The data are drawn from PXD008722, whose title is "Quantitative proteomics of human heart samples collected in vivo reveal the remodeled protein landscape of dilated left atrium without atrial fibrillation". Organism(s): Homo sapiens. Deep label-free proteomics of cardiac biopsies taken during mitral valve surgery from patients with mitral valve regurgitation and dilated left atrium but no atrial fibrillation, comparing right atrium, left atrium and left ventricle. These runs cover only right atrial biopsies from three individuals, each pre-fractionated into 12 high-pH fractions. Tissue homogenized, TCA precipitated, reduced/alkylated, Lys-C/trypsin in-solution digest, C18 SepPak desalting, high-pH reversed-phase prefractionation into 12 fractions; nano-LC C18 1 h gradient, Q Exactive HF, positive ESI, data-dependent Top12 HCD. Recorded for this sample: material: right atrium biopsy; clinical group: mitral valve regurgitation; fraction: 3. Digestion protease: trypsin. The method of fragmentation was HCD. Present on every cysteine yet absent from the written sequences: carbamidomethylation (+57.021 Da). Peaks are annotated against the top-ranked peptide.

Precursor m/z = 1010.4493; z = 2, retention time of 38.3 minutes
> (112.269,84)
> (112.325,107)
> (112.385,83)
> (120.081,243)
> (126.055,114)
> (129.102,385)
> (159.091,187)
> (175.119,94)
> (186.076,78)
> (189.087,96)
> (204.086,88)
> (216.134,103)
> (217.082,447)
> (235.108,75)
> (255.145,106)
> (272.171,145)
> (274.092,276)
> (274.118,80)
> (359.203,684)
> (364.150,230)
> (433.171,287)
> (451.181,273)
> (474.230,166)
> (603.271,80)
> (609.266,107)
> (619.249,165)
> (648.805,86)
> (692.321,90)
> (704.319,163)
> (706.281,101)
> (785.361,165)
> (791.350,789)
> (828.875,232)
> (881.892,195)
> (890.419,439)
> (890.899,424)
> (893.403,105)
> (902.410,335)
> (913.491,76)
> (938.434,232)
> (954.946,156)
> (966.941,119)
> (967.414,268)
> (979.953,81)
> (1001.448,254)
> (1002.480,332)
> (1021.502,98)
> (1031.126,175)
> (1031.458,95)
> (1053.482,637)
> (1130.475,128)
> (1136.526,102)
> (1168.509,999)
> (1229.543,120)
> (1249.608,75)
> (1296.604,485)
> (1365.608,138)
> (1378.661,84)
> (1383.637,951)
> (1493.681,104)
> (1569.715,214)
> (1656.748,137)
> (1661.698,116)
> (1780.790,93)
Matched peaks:
immonium F	120.08
immonium W	159.09
y1	175.12
a2	189.09
internal-SK	216.13
b2	217.08
internal-FS	235.11
y2-NH3	255.15
y2	272.17
internal-SW	274.12
y3	359.20
b3	364.15
b4-H2O	433.17
b4	451.18
y4	474.23
y5	603.27
b5-H2O	619.25
y11^2	648.81
y12^2	692.32
y6	704.32
b6-H2O	706.28
y13^2	785.36
y7	791.35
y14^2	828.88
y8	890.42
y15-H2O^2	893.40
y15^2	902.41
y16^2	966.94
b8	967.41
parent-H2O^2	1001.45
y9	1053.48
b9	1130.48
y10	1168.51
b10	1229.54
y11	1296.60
y12	1383.64
y13	1569.72
y14	1656.75
b14	1661.70
Suggested sequence: SEFSWSKDYVSTEDSPR
How sure: 99%
Alternatives: none found
Formula: C88H126N22O33
Monoisotopic mass: 2018.8858 Da
Intensity explained: 73%
Backbone bonds with an ion: 16 of 16
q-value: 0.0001
Protein match: Myomesin-1 (MYOM1, P52179)
Taxon: Homo sapiens
Observed mass: 2018.884 Da
Order not shown by the fragments: none